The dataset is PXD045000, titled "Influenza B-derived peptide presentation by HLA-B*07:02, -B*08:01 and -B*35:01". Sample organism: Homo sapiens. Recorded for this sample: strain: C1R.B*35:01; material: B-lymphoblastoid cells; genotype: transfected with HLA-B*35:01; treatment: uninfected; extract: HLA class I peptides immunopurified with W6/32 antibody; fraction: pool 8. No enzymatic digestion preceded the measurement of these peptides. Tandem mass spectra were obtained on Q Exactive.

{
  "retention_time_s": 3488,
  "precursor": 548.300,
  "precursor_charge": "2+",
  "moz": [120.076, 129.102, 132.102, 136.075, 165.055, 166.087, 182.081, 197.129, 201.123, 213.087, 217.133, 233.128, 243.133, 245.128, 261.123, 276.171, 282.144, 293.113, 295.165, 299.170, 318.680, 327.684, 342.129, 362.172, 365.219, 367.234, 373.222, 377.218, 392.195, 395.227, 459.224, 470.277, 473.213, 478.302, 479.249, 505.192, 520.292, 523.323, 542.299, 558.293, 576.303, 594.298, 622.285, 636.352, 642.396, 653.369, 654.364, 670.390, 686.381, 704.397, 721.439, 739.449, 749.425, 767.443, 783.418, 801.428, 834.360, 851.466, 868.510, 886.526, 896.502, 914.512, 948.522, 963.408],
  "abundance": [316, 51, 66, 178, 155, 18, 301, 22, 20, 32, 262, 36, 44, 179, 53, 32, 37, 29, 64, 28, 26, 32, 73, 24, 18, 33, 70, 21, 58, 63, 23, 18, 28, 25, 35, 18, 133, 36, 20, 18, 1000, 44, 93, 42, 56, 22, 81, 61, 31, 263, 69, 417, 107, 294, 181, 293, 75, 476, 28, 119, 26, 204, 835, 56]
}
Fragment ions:
y1 +Y: 182.081
y2 +I: 295.165
y4 +PS: 479.249
y5 +P: 576.303
y6 +K: 704.397
y7 +F: 851.466
y8 +P: 948.522
b2 +FP: 245.128
b3 +F: 392.195
b4 +K: 520.292
b7 +PPS: 801.428
b8 +I: 914.512
y5-18: 558.293
y6-18: 686.381
b7-18: 783.418
b8-18: 896.502
a2: 217.133
int. SI: 201.123
int. FK: 276.171
int. PPS: 282.144
int. PFK: 373.222
int. PPSI: 395.227
int. PFKP: 470.277
int. PFKPPS: 654.364
imm(Y): 136.075
Potential peptides:
1) FPFKPPSIY: 99%
Modified residues: none
Theoretical neutral mass: 1094.5801 Da
Intensity explained: 64%
Backbone bonds with an ion: 7 of 8
Organism: Homo sapiens